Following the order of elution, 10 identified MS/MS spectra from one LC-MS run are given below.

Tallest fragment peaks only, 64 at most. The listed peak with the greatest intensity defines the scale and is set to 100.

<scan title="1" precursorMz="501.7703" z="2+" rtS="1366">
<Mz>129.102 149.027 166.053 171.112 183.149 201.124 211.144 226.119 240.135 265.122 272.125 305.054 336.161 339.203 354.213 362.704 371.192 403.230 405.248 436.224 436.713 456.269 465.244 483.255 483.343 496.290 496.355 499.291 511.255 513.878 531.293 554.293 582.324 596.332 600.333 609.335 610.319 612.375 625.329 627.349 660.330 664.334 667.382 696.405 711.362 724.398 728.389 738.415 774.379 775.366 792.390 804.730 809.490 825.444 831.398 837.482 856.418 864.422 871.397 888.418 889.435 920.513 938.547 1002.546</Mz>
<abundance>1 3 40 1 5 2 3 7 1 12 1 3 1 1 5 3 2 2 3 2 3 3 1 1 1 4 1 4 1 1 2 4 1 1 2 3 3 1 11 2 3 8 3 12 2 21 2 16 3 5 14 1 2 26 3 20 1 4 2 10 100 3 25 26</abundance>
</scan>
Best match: LPQKEAAVM[+15.9949]
Chance of being right: 99%
Could also be: nothing close
Formula: C43H75N11O14S
Error: +4.5 ppm
Intensity explained: 44%
Backbone bonds with an ion: 5 of 8
Annotated peaks: 166.053 (y1), 265.122 (y2), 336.161 (y3), 664.334 (y6), 792.390 (y7), 211.144 (b2), 339.203 (b3), 667.382 (b6), 738.415 (b7), 837.482 (b8), 201.124 (y2-64), 600.333 (y6-64), 728.389 (y7-64), 774.379 (y7-18), 775.366 (y7-17), 825.444 (y8-64), 436.224 (y8-18^2), 436.713 (y8-17^2), 183.149 (a2), 809.490 (a8), 171.112 (AV internal), 226.119 (PQ internal), 272.125 (EAA internal), 354.213 (PQK internal), 371.192 (EAAV internal), 483.255 (PQKE internal), 554.293 (PQKEA internal), 625.329 (PQKEAA internal)

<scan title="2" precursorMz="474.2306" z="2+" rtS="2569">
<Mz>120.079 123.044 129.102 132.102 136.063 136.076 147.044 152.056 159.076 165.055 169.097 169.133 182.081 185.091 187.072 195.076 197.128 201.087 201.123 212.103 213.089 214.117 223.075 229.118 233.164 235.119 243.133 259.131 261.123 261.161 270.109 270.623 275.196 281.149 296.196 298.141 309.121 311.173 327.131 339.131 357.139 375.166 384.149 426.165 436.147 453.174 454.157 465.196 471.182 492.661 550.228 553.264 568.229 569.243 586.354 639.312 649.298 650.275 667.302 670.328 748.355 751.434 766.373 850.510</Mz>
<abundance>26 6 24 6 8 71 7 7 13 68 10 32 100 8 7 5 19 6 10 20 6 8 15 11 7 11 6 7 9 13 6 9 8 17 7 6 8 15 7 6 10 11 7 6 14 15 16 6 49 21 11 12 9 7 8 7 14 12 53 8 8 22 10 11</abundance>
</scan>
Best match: NPDGSPVVY
Chance of being right: 98%
Could also be: nothing close
Formula: C42H62N10O15
Error: +7.4 ppm
Intensity explained: 55%
Backbone bonds with an ion: 7 of 8
Annotated peaks: 182.081 (y1), 281.149 (y2), 212.103 (b2), 327.131 (b3), 384.149 (b4), 471.182 (b5), 568.229 (b6), 667.302 (b7), 766.373 (b8), 195.076 (b2-17), 309.121 (b3-18), 453.174 (b5-18), 454.157 (b5-17), 550.228 (b6-18), 649.298 (b7-18), 650.275 (b7-17), 748.355 (b8-18), 639.312 (a7), 169.133 (PV-28 internal), 185.091 (SP internal), 197.128 (PV internal), 213.089 (PD internal), 270.109 (PDG internal), 296.196 (PVV internal), 357.139 (PDGS internal), 553.264 (PDGSPV internal), 136.076 (immonium Y)

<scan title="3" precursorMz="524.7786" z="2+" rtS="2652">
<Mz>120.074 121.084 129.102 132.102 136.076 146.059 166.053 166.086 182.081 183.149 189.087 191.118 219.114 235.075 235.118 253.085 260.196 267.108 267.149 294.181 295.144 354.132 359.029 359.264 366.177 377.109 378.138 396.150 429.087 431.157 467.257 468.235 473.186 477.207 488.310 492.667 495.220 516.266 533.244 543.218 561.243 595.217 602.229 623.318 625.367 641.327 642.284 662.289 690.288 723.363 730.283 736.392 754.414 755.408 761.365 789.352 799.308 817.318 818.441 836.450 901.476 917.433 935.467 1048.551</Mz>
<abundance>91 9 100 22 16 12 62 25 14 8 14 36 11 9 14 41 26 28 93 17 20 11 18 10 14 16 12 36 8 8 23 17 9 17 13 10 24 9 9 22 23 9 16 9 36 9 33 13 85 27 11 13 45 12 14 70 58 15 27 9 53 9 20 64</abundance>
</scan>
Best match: FFEHEVKL
Chance of being right: 99%
Could also be: nothing close
Formula: C51H73N11O13
Error: +3.5 ppm
Intensity explained: 44%
Backbone bonds with an ion: 7 of 7
Annotated peaks: 132.102 (y1), 260.196 (y2), 359.264 (y3), 488.310 (y4), 625.367 (y5), 754.414 (y6), 901.476 (y7), 295.144 (b2), 561.243 (b4), 690.288 (b5), 789.352 (b6), 736.392 (y6-18), 267.149 (a2), 662.289 (a5), 761.365 (a6), 516.266 (precursor-17^2), 1048.551 (precursor), 366.177 (HEV internal), 378.138 (EHE-18 internal), 396.150 (EHE internal), 495.220 (EHEV internal), 543.218 (FEHE internal)

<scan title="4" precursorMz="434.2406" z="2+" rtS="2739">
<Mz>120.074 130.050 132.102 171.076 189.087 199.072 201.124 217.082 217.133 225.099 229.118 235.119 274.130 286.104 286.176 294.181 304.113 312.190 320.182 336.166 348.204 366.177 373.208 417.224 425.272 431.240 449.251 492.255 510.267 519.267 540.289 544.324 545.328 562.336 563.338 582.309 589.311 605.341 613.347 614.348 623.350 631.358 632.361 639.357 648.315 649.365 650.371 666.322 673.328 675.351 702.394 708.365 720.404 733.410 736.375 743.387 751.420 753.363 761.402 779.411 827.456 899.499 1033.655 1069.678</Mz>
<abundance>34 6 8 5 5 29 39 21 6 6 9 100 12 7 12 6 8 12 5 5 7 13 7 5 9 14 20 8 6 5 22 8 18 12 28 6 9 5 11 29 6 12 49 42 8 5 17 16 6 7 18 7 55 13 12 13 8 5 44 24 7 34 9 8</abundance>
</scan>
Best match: FPLHSPGL
Chance of being right: 90%
Could also be: nothing close
Formula: C42H62N10O10
Error: +1.9 ppm
Intensity explained: 15%
Backbone bonds with an ion: 6 of 7
Annotated peaks: 132.102 (y1), 286.176 (y3), 373.208 (y4), 510.267 (y5), 623.350 (y6), 720.404 (y7), 582.309 (b5), 736.375 (b7), 492.255 (y5-18), 605.341 (y6-18), 702.394 (y7-18), 217.133 (a2)

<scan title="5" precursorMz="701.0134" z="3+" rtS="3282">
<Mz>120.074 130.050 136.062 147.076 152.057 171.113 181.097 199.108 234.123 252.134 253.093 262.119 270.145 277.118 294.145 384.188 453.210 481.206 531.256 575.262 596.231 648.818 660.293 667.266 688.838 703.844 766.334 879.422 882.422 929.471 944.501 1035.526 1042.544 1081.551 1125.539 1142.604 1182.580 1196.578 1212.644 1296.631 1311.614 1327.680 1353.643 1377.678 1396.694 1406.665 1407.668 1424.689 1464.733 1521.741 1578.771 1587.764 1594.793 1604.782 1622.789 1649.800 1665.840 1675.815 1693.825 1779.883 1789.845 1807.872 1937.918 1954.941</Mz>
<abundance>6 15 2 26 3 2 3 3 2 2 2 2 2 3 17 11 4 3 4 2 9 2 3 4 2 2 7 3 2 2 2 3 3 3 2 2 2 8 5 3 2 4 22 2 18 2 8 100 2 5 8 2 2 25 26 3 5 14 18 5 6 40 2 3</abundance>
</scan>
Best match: IDDHDAVLRFNGAPTANFQ
Chance of being right: 99%
Could also be: nothing close
Formula: C92H137N27O30
Error: +7.6 ppm
Intensity explained: 87%
Backbone bonds with an ion: 15 of 18
Annotated peaks: 147.076 (y1), 294.145 (y2), 481.206 (b4), 596.231 (b5), 667.266 (b6), 766.334 (b7), 879.422 (b8), 1035.526 (b9), 1182.580 (b10), 1296.631 (b11), 648.818 (b11^2), 1353.643 (b12), 1424.689 (b13), 1521.741 (b14), 1622.789 (b15), 1693.825 (b16), 1807.872 (b17), 1954.941 (b18), 130.050 (y1-17), 277.118 (y2-17), 660.293 (y6-17), 1407.668 (b13-17), 703.844 (b13-18^2), 1604.782 (b15-18), 1675.815 (b16-18), 1789.845 (b17-18), 1937.918 (b18-17), 453.210 (a4), 1396.694 (a13), 1594.793 (a15), 1665.840 (a16), 1779.883 (a17), 171.113 (AV internal), 181.097 (PT-18 internal), 199.108 (PT internal), 234.123 (FN-28 internal), 252.134 (APT-18 internal), 253.093 (DH internal), 262.119 (FN internal), 270.145 (APT internal), 384.188 (PTAN internal), 531.256 (PTANF internal)

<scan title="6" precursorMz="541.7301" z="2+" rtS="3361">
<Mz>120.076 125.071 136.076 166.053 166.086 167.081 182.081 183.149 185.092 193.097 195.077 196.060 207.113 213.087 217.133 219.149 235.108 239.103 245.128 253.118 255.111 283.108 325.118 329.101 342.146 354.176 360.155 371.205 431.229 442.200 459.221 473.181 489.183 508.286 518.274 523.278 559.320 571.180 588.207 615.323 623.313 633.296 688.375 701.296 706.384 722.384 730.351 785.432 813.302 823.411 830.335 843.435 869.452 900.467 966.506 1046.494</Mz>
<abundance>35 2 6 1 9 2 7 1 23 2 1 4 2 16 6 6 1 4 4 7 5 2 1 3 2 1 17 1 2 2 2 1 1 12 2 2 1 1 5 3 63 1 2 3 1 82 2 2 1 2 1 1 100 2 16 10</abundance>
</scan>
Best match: DPM[+15.9949]NNLESF
Chance of being right: 90%
Could also be: nothing close
Formula: C45H67N11O18S
Error: +6.5 ppm
Intensity explained: 14%
Backbone bonds with an ion: 5 of 8
Annotated peaks: 166.086 (y1), 253.118 (y2), 213.087 (b2), 588.207 (b5), 701.296 (b6), 830.335 (b7), 235.108 (y2-18), 195.077 (b2-18), 571.180 (b5-17), 813.302 (b7-17), 185.092 (a2)

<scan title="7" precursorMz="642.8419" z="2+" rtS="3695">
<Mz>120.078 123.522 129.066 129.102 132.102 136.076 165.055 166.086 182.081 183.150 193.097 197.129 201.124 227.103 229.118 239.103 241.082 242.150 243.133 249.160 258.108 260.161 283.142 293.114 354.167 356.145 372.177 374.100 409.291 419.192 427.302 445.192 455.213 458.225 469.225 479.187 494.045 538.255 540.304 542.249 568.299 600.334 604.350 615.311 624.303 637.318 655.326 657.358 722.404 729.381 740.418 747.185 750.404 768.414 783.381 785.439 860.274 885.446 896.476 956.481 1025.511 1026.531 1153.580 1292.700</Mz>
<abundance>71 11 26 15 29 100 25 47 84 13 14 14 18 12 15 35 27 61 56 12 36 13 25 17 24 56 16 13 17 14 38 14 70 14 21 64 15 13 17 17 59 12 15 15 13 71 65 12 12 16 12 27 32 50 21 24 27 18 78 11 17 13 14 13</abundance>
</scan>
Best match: LPEEVSLQEQL
Chance of being right: 95%
Could also be: nothing close
Formula: C56H93N13O21
Error: +6.5 ppm
Intensity explained: 43%
Backbone bonds with an ion: 7 of 10
Annotated peaks: 132.102 (y1), 260.161 (y2), 469.225 (b4), 568.299 (b5), 655.326 (b6), 768.414 (b7), 896.476 (b8), 1025.511 (b9), 1153.580 (b10), 242.150 (y2-18), 243.133 (y2-17), 372.177 (y3-17), 637.318 (b6-18), 750.404 (b7-18), 183.150 (a2), 540.304 (a5), 740.418 (a7), 356.145 (PEE internal), 445.192 (EEVS internal), 455.213 (PEEV internal), 458.225 (SLQE internal), 542.249 (PEEVS internal)

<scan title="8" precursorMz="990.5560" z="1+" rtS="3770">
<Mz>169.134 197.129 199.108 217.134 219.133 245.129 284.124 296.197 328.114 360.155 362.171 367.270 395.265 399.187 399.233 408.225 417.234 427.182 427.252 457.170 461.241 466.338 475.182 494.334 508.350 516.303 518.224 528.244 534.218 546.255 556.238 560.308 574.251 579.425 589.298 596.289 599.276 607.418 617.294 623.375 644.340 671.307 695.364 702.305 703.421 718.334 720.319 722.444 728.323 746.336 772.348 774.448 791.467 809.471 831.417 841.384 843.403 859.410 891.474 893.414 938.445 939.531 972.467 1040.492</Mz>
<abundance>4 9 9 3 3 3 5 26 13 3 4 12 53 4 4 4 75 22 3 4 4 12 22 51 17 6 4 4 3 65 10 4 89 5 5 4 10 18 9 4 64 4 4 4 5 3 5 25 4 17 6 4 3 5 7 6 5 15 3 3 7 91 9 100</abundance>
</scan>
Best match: VPVVVIDSY
Chance of being right: 99%
Could also be: nothing close
Formula: C47H75N9O14
Error: +5.4 ppm
Intensity explained: 26%
Backbone bonds with an ion: 8 of 8
Annotated peaks: 596.289 (y5), 695.364 (y6), 891.474 (y8), 197.129 (b2), 296.197 (b3), 395.265 (b4), 494.334 (b5), 607.418 (b6), 722.444 (b7), 809.471 (b8), 791.467 (b8-18), 169.134 (a2), 367.270 (a4), 466.338 (a5), 579.425 (a6), 427.252 (VVID internal), 508.350 (PVVVI internal), 623.375 (PVVVID internal)
Likely co-fragmented peptide: FPDDVPTSL (1+), giving 219.133 (y2), 245.129 (b2), 360.155 (b3), 417.234 (y4), 475.182 (b4), 516.303 (y5), 574.251 (b5), 671.307 (b6), 772.348 (b7)

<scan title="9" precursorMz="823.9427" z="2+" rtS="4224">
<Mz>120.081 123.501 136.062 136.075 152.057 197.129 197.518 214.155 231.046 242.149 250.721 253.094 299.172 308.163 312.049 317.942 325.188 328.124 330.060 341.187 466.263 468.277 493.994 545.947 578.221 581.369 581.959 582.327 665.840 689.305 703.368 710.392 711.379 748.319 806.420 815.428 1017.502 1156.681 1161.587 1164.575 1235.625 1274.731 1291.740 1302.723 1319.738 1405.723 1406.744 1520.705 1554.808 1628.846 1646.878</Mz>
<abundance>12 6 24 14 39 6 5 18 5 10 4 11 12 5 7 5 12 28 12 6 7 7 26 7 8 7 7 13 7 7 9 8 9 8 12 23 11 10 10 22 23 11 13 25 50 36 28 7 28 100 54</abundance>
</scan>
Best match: QLGLAFLRGLSYHDG
Chance of being right: 99%
Could also be: nothing close
Formula: C75H115N21O21
Error: +8.0 ppm
Intensity explained: 44%
Backbone bonds with an ion: 9 of 14
Annotated peaks: 328.124 (y3), 578.221 (y5), 748.319 (y7), 1017.502 (y9), 1164.575 (y10), 1235.625 (y11), 1405.723 (y13), 703.368 (y13^2), 242.149 (b2), 299.172 (b3), 1156.681 (b11), 1319.738 (b12), 665.840 (y12-18^2), 466.263 (b5-17), 1302.723 (b12-17), 1554.808 (b14-17), 214.155 (a2), 815.428 (precursor-17^2), 253.094 (HD internal), 120.081 (immonium F), 136.075 (immonium Y)

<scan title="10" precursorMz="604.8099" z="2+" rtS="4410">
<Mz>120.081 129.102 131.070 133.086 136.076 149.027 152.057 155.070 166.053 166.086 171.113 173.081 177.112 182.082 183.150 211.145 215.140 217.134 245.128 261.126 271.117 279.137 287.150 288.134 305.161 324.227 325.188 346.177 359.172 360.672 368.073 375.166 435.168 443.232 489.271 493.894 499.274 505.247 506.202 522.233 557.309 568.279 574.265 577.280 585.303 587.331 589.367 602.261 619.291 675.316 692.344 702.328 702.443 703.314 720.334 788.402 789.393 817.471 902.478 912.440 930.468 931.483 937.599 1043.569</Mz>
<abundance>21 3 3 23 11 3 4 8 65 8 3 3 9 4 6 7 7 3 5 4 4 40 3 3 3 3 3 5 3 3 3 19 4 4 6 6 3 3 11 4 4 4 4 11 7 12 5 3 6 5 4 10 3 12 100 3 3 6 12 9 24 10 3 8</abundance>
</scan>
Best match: TPFPYNPLIM[+15.9949]
Chance of being right: 99%
Could also be: nothing close
Formula: C58H85N11O15S
Error: +8.7 ppm
Intensity explained: 67%
Backbone bonds with an ion: 5 of 9
Annotated peaks: 166.053 (y1), 279.137 (y2), 489.271 (y4), 346.177 (b3), 443.232 (b4), 720.334 (b6), 930.468 (b8), 1043.569 (b9), 215.140 (y2-64), 261.126 (y2-18), 702.328 (b6-18), 703.314 (b6-17), 171.113 (a2), 692.344 (a6), 902.478 (a8), 183.150 (PL-28 internal), 211.145 (PL internal), 217.134 (PF-28 internal), 245.128 (PF internal), 324.227 (PLI internal), 325.188 (NPL internal), 375.166 (PYN internal), 505.247 (PFPY internal), 522.233 (FPYN internal), 585.303 (PYNPL internal), 619.291 (PFPYN internal), 120.081 (immonium F), 136.076 (immonium Y)

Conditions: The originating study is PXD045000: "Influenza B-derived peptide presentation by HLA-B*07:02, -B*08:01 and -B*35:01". The sample analysed here came from Homo sapiens. Data were acquired on peptides that had not been treated with a protease. Instrument of acquisition: Q Exactive.